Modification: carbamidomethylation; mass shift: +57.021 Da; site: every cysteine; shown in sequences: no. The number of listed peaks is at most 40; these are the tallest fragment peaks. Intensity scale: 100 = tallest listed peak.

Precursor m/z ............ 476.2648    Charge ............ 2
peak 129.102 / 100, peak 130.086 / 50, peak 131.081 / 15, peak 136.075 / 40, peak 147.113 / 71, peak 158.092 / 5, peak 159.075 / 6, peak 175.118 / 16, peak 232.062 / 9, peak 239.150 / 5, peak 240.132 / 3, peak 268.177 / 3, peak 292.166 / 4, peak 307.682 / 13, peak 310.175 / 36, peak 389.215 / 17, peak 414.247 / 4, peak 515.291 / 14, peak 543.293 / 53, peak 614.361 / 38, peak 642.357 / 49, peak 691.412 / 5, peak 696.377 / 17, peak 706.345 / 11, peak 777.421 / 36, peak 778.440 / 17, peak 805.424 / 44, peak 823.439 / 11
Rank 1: RKEEVYK 90%
Chemical formula: C42H70N12O13 | Bonds covered: 4 of 6 | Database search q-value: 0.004 | Source protein: Coiled-coil domain-containing protein 22 (Ccdc22, P86182) | Location: 469-475 | Protein's organism: Rattus norvegicus | Residues the ladder does not order: R1-E3
Fragment annotation: 129.102 = y1-H2O, 130.086 = y1-NH3, 136.075 = immonium Y, 147.113 = y1, 268.177 = b2-NH3, 292.166 = y2-H2O, 310.175 = y2, 389.215 = y6-H2O²⁺, 414.247 = b3, 515.291 = a4, 543.293 = b4, 614.361 = a5, 642.357 = b5, 777.421 = y6-H2O, 805.424 = b6

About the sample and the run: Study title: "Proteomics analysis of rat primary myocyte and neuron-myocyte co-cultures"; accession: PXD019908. Organism(s): Rattus norvegicus. The protease here was trypsin. Tandem mass spectra were obtained on Q Exactive.